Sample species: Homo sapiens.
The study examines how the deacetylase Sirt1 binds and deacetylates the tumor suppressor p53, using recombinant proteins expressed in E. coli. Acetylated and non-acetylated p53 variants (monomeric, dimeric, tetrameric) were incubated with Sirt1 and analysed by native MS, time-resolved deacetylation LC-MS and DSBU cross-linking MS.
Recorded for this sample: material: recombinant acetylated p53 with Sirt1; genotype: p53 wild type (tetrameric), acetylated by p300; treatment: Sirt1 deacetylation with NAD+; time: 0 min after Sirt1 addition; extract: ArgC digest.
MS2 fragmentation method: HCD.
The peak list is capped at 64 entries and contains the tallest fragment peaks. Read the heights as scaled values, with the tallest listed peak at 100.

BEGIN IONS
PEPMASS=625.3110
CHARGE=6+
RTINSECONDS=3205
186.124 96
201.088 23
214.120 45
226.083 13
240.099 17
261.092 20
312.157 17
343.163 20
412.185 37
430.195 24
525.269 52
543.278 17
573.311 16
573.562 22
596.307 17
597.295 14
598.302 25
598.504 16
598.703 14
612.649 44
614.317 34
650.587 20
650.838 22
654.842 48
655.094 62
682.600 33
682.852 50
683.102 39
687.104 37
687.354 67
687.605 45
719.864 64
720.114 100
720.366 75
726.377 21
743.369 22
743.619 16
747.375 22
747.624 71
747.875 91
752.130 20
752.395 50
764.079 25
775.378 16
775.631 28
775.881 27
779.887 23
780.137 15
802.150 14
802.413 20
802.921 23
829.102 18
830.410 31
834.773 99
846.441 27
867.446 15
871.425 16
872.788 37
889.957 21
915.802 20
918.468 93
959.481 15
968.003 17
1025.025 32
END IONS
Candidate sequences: {"NVESIAEQMENPDLKNVGSSTGEKNERTSVAGTVR": "secure"}
PTMs: none; Monoisotopic mass: 3745.8177 Da; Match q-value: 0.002; Protein: NAD-dependent protein deacetylase sirtuin-1 (SIRT1, Q96EB6); Protein positions: 587-621; Organism: Homo sapiens
Assignments: 186.124 (a2+), 201.088 (internal AE), 214.120 (b2+), 261.092 (internal ME), 343.163 (b3+), 412.185 (b4-H2O+), 430.195 (b4+), 525.269 (b5-H2O+), 543.278 (b5+), 596.307 (b6-H2O+), 597.295 (b6-NH3+), 612.649 (y18+++), 614.317 (b6+), 726.377 (y21+++), 752.395 (y14++), 764.079 (y22+++), 802.921 (y15++), 834.773 (y24+++), 846.441 (y16++), 871.425 (b8+), 872.788 (y25+++), 889.957 (y17++), 915.802 (y26+++), 918.468 (y18++), 959.481 (y27+++), 968.003 (y19++), 1025.025 (y20++)